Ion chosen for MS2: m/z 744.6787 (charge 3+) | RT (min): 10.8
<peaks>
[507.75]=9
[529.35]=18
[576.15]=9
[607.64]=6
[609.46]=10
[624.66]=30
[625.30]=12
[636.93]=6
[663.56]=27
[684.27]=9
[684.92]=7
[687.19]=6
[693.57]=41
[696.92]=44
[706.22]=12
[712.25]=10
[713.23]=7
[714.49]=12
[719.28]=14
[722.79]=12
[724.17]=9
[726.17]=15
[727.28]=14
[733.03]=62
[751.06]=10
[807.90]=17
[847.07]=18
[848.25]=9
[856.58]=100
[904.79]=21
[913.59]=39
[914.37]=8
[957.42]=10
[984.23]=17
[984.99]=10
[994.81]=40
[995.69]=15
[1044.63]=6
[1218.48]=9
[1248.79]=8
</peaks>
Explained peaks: 529.35 (y5), 714.49 (y7 +GK), 957.42 (y10 +GGE), 507.75 (y11^2+ +G), 576.15 (y12^2+ +H), 1248.79 (y13 +P), 624.66 (y13^2+), 693.57 (y14^2+ +H), 807.90 (y16^2+ +ND), 856.58 (y17^2+ +P), 913.59 (y18^2+ +N), 994.81 (y19^2+ +M[+31.9898]), 1044.63 (y20^2+ +V), 696.92 (y20^3+), 984.23 (b9), 1218.48 (b11 +PH), 609.46 (y18^3+ or b11^2+)
Top candidate: GSVM[+31.9898]NPNDHPHGGGEGKSPIGR (90%)
Modifications: dioxidation on M4
Elemental formula: C90H142N32O33S
Theoretical neutral mass: 2231.0138 Da
Error: +0.2 ppm
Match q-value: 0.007
Source protein: Large ribosomal subunit protein uL2 (rplB, A0A2T5IPC1)
Location: 222-243

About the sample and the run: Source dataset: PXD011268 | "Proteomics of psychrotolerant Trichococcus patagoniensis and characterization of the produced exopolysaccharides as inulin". Source species: Trichococcus patagoniensis. The study examines cold adaptation in the psychrotolerant bacterium Trichococcus patagoniensis, which grows best at 30 °C but can grow below 0 °C and produces exopolysaccharide in the cold. Proteomes of cells grown at 0 °C and 30 °C were compared in quadruplicate cultures. Each sample was split into 4 gel slices, and the exopolysaccharide was characterised. Experimental condition: strain: DSM 18806T; material: cells; treatment: growth at 0 °C; extract: French press lysate, in-gel tryptic digest; fraction: gel slice c. Protease for the digest: trypsin. Precursors were fragmented using CID; instrument: LTQ Orbitrap. Expect fragment mass errors of up to 0.5 m/z.